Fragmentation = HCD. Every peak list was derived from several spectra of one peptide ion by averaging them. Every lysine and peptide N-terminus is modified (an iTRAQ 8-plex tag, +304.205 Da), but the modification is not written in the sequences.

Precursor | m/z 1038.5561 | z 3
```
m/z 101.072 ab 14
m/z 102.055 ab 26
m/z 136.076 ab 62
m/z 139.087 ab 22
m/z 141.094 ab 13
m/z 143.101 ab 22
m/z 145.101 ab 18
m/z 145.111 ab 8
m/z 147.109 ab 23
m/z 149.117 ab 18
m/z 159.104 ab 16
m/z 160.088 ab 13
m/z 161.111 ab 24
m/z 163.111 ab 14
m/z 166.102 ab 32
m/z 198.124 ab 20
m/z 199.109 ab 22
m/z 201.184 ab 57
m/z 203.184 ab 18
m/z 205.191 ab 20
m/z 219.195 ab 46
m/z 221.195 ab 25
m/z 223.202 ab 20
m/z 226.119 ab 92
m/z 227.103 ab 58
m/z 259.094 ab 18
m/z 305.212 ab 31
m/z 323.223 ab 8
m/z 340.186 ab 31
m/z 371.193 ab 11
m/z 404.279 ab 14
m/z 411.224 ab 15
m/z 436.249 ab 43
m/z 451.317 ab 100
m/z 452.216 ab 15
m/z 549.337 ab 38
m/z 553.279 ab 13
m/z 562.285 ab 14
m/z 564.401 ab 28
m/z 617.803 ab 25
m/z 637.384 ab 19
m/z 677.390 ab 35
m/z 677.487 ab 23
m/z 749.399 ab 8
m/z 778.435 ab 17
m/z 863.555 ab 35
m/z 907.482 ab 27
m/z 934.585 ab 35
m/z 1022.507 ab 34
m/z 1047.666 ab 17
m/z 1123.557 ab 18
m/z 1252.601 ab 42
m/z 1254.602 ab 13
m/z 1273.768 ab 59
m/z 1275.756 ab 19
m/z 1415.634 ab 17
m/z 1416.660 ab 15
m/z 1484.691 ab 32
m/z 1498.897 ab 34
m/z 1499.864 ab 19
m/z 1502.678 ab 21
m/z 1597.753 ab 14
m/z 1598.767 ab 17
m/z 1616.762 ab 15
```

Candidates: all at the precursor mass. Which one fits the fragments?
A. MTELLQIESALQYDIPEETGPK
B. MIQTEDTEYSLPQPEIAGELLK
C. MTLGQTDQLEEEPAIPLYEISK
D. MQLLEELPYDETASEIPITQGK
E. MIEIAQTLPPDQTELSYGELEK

It is B, MIQTEDTEYSLPQPEIAGELLK. Matched b and y ions by option: 2 for A, 18 for B, 2 for C, 3 for D and 3 for E.

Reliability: confident, 99%
Explained peaks: 101.07 [imm. Q], 102.06 [imm. E], 136.08 [imm. Y], 198.12 [int PQ-CO], 199.11 [int PE-CO], 226.12 [int PQ], 227.10 [int PE], 305.21 [cleaved tag], 340.19 [int PEI], 371.19 [int EIAG], 411.22 [int PEIA], 436.25 [b1], 451.32 [y1], 452.22 [int PQPE], 549.34 [b2], 564.40 [y2], 637.38 [y9++], 677.39 [b3], 677.49 [y3], 778.44 [b4], 863.56 [y5], 907.48 [b5], 934.59 [y6], 1022.51 [b6], 1047.67 [y7], 1123.56 [b7], 1252.60 [b8], 1273.77 [y9], 1484.69 [b10-H2O], 1498.90 [y11], 1502.68 [b10], 1597.75 [b11-H2O], 1598.77 [b11-NH3]